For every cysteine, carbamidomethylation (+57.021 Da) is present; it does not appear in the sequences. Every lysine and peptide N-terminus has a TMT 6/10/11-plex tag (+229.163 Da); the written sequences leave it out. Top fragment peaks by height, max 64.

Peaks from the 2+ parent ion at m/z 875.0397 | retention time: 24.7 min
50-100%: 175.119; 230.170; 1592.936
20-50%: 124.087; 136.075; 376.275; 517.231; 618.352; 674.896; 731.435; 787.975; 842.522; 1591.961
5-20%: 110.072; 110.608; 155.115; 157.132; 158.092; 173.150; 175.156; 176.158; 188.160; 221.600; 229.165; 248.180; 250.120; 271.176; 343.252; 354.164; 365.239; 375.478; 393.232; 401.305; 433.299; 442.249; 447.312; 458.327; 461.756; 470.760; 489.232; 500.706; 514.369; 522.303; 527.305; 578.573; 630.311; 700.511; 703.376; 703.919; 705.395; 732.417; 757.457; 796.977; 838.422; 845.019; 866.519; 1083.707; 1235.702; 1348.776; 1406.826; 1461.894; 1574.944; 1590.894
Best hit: LKYENELLLR
Confidence in the match: 95%
Could also be: -
Molecular formula: C75[13C]8H139N17[15N]2O21
Matched intensity: 45%
Protein: Keratin, type I cytoskeletal 20 (KRT40, A0A8V0ZQ00)
Organism: Gallus gallus
Precursor neutral mass: 1748.065 Da
Marked peaks: 230.170 whole tag, 175.119 y1, 674.896 b7 2+, 731.435 b8 2+, 618.352 b6 2+, 136.075 imm(Y), 787.975 b9 2+, 866.519 precursor-NH3 2+, 1348.776 b7, 514.369 y4, 1235.702 b6, 1406.826 y9, 700.511 b2, 703.919 y9 2+, 1574.944 b9, 271.176 y2-NH3, 1461.894 b8, 757.457 y6, 158.092 y1-NH3, 343.252 b1

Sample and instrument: The sample was taken from Gallus gallus. Recorded for this sample: strain: specific-pathogen-free chicken; material: bursa of Fabricius; fraction: 8. Digest: trypsin. The mass spectrometer used was Q Exactive Plus, with HCD as the fragmentation method.